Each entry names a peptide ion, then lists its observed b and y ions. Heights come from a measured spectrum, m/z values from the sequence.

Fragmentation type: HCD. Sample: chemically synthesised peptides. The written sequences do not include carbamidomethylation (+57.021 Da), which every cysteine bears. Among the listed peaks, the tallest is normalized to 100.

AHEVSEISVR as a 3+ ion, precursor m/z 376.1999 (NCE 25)
766.373  4.0 <b7>
653.289  27.0 <b6>
603.346  5.0 <y5>
524.246  8.0 <b5>
474.303  30.0 <y4>
437.214  17.0 <b4>
361.219  100.0 <y3>
338.146  16.0 <b3>
274.187  10.0 <y2>
237.655  3.0 <y4^2>
209.103  12.0 <b2>
181.113  5.0 <y3^2>
175.119  18.0 <y1>

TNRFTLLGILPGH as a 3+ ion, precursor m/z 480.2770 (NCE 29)
1016.589  4.0 <b9>
903.505  15.0 <b8>
846.483  7.0 <b7>
819.509  1.0 <y8>
733.399  41.0 <b6>
706.425  7.0 <y7>
620.315  14.0 <b5>
593.341  28.0 <y6>
536.319  4.0 <y5>
519.267  2.0 <b4>
452.256  2.0 <b8^2>
423.745  2.0 <b7^2>
423.235  31.0 <y4>
372.199  2.0 <b3>
367.203  4.0 <b6^2>
353.716  6.0 <y7^2>
310.661  3.0 <b5^2>
310.151  100.0 <y3>
268.663  2.0 <y5^2>
213.098  8.0 <y2>
212.121  3.0 <y4^2>
156.077  22.0 <y1>

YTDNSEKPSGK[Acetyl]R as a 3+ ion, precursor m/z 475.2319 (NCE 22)
838.358  1.0 <b7>
710.263  2.0 <b6>
630.813  63.0 <y11^2>
586.331  13.0 <y5>
580.289  100.0 <y10^2>
522.775  12.0 <y9^2>
494.188  1.0 <b4>
489.278  3.0 <y4>
465.754  7.0 <y8^2>
422.238  2.0 <y7^2>
380.145  2.0 <b3>
357.716  3.0 <y6^2>
293.669  10.0 <y5^2>
265.118  18.0 <b2>

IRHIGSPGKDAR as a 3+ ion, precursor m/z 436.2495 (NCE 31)
818.463  7.8 <b8>
787.406  13.7 <y8>
730.384  7.8 <y7>
664.389  41.2 <b6>
643.352  51.0 <y6>
577.357  19.6 <b5>
546.299  58.8 <y5>
531.296  19.6 <b10^2>
520.335  5.9 <b4>
489.278  9.8 <y4>
473.783  7.8 <b9^2>
409.735  7.8 <b8^2>
407.251  49.0 <b3>
394.206  7.8 <y8^2>
365.696  15.7 <y7^2>
361.183  35.3 <y3>
332.698  25.5 <b6^2>
322.180  100.0 <y6^2>
289.182  27.4 <b5^2>
270.192  11.8 <b2>
246.156  64.7 <y2>
245.143  5.9 <y4^2>
175.119  23.5 <y1>

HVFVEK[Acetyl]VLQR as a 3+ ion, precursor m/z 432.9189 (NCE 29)
881.488  3.0 <b7>
782.420  20.0 <b6>
685.436  14.0 <y5>
612.314  25.0 <b5>
515.330  76.0 <y4>
483.271  28.0 <b4>
416.262  100.0 <y3>
391.713  9.0 <b6^2>
384.203  22.0 <b3>
343.221  3.0 <y5^2>
303.178  29.0 <y2>
258.169  2.0 <y4^2>
237.135  33.0 <b2>
208.634  3.0 <y3^2>
175.119  25.0 <y1>

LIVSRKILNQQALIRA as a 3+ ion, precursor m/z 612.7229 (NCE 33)
1026.605  4.0 <y9>
923.640  5.0 <b8>
913.521  15.0 <y8>
862.039  14.0 <y15^2>
810.556  8.0 <b7>
805.497  100.0 <y14^2>
799.478  29.0 <y7>
755.962  25.0 <y13^2>
697.472  16.0 <b6>
671.420  34.0 <y6>
583.374  10.0 <b10^2>
543.361  43.0 <y5>
519.345  3.0 <b9^2>
472.324  16.0 <y4>
462.324  6.0 <b8^2>
359.240  7.0 <y3>
246.156  8.0 <y2>
227.175  41.0 <b2>

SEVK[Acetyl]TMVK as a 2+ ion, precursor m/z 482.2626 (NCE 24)
876.486  3.0 <y7>
817.412  2.0 <b7>
747.443  100.0 <y6>
718.344  2.0 <b6>
648.375  56.0 <y5>
587.304  1.0 <b5>
486.256  4.0 <b4>
478.269  21.0 <y4>
438.747  2.0 <y7^2>
377.222  5.0 <y3>
374.225  37.0 <y6^2>
316.150  9.0 <b3>
246.181  6.0 <y2>
217.082  72.0 <b2>
147.113  12.0 <y1>

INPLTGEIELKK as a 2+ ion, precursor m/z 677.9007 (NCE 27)
1127.667  29.0 <y10>
1030.614  4.0 <y9>
917.530  19.0 <y8>
816.483  10.0 <y7>
630.419  1.0 <y5>
621.359  13.0 <y11^2>
564.337  100.0 <y10^2>
539.319  1.0 <b5>
517.334  1.0 <y4>
515.811  1.0 <y9^2>
438.271  2.0 <b4>
388.292  2.0 <y3>
325.187  4.0 <b3>
275.208  2.0 <y2>
228.134  18.0 <b2>
147.113  2.0 <y1>

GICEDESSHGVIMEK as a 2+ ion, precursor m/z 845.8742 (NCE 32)
1544.636  11.0 <b14>
1520.636  18.0 <y13>
1415.593  13.0 <b13>
1360.605  32.0 <y12>
1284.552  30.0 <b12>
1231.562  41.0 <y11>
1171.468  39.0 <b11>
1116.535  22.0 <y10>
1072.400  12.0 <b10>
1015.379  10.0 <b9>
987.493  38.0 <y9>
900.461  24.0 <y8>
813.429  28.0 <y7>
760.821  100.0 <y13^2>
680.806  9.0 <y12^2>
676.370  40.0 <y6>
616.285  13.0 <y11^2>
520.280  49.0 <y4>
407.196  67.0 <y3>
331.143  39.0 <b3>
276.155  40.0 <y2>
171.113  21.0 <b2>
147.113  43.0 <y1>